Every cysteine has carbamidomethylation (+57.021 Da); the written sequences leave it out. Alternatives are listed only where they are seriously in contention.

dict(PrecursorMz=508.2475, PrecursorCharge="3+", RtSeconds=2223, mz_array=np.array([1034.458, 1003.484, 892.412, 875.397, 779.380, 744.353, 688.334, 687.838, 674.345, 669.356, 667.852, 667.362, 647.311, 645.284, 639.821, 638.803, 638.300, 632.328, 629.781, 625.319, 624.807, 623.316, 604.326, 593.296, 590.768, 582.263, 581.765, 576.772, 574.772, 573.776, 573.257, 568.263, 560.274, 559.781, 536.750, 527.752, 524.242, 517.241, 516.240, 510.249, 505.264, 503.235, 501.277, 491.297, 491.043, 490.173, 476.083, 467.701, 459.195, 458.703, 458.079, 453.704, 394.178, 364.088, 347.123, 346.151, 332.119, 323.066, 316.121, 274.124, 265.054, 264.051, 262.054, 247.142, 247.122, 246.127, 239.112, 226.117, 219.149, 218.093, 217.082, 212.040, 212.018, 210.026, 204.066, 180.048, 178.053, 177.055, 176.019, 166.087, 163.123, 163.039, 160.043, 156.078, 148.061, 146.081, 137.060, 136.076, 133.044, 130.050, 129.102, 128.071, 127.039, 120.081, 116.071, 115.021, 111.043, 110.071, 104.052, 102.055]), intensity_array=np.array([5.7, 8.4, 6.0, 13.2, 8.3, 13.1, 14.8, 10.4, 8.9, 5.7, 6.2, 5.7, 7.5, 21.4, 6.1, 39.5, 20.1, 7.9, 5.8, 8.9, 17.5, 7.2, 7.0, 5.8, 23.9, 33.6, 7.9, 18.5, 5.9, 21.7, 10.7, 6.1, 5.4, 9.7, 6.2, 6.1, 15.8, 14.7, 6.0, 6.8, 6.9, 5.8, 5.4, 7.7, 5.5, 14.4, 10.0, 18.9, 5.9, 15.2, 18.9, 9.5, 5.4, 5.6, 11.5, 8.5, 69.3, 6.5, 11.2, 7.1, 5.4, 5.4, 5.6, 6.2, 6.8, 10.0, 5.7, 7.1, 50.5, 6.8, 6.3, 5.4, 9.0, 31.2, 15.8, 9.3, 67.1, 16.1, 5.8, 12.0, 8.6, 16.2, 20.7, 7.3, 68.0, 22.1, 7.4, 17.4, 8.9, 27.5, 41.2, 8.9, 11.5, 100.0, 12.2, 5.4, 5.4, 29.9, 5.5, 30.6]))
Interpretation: NKGDTEVMKCIVE
Match probability: 0.98
Close rivals: none
Monoisotopic mass: 1521.7167 Da
Cleavages seen: 8 of 12
Protein's organism: Homo sapiens
Neutral mass: 1521.721 Da
Residues the ladder does not order: N1-T5
Peak identities:
y1: 148.061
y6: 779.380
b5: 516.240
b6: 645.284
b7: 744.353
b8: 875.397
b9: 1003.484
b10++: 582.263
b11++: 638.803
b12++: 688.334
y1-H2O: 130.050
b2-NH3: 226.117
b10-H2O++: 573.257
E immonium: 102.055
M immonium: 104.052
C(cam) immonium: 133.044

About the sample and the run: The sample under study is from Homo sapiens. Recorded for this sample: genotype: CPE knockout. No digest: the peptides were measured without adding a protease. Acquisition was done on Orbitrap Exploris 480.